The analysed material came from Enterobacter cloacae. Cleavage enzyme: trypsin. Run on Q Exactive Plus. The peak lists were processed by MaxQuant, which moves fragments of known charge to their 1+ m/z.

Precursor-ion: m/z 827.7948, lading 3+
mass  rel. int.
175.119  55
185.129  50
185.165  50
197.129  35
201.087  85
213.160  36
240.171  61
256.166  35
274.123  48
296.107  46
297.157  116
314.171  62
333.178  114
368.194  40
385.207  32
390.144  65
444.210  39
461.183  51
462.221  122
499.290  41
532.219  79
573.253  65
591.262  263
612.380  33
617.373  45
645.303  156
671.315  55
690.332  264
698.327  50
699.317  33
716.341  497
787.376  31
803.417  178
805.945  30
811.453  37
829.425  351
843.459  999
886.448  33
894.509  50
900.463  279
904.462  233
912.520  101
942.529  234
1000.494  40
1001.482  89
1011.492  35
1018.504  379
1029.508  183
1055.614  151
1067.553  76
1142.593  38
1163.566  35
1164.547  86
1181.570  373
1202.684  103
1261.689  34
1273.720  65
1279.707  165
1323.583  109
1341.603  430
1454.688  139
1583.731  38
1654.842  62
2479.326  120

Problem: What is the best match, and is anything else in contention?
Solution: LVSAGALQATPAQAFLVPEVTLER (confidence 99%)

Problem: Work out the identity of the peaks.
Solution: 175.119: y1, 843.459: y7, 942.529: y8, 1055.614: y9, 1202.684: y10, 1273.720: y11, 213.160: b2, 499.290: b6, 612.380: b7, 912.520: b10, 1279.707: b14, 894.509: b10-H2O, 1261.689: b14-H2O, 185.165: a2, 297.157: internal-PAQ, 368.194: internal-PAQA